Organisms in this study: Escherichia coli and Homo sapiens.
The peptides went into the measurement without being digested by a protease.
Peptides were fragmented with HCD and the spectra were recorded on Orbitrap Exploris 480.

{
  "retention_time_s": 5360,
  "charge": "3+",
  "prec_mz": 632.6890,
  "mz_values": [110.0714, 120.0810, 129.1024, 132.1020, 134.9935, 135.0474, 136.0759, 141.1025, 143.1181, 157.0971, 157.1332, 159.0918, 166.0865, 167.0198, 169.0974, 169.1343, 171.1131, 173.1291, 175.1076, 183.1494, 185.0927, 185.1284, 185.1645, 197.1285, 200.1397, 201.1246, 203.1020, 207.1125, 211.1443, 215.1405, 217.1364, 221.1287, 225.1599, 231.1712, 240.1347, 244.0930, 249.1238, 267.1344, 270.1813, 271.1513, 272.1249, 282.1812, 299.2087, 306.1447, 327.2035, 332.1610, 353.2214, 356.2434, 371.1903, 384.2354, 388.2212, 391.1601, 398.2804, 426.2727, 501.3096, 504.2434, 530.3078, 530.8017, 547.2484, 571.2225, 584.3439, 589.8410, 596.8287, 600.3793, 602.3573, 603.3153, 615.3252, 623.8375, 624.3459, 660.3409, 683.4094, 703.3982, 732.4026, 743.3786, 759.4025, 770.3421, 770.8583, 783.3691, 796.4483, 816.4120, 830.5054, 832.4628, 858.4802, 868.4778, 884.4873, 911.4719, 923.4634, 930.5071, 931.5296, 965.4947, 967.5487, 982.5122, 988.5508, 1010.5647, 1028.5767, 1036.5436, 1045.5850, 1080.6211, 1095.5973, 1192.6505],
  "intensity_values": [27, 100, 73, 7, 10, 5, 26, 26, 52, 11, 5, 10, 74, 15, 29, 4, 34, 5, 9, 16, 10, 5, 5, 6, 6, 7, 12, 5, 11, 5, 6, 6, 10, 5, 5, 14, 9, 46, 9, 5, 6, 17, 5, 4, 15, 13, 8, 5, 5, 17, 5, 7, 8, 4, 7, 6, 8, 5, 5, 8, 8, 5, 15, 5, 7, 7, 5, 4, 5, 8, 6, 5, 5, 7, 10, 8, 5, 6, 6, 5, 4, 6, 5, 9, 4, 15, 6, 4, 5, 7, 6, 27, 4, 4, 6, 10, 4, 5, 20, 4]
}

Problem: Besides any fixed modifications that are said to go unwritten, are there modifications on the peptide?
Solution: No, there is none to report.

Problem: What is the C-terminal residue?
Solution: F, that is, phenylalanine.

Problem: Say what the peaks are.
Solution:
  166.09 y1
  267.13 y2
  868.48 y8
  967.55 y9
  171.11 b2
  270.18 b3
  327.20 b4
  426.27 b5
  1028.58 b10
  249.12 y2-H2O
  1010.56 b10-H2O
  143.12 a2
  299.21 a4
  272.12 int GVD
  371.19 int VGVD
  388.22 int KTGT
  391.16 int DQF
  504.24 int DQFL
  120.08 Imm-F

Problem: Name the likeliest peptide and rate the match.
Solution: {"GLVGVDQFLVKTGTITTF": "firm"}

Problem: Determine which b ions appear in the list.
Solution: b2, b3, b4, b5 and b10.

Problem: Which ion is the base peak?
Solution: At m/z 120.0810 the ion is Imm-F, which denotes the immonium ion of phenylalanine.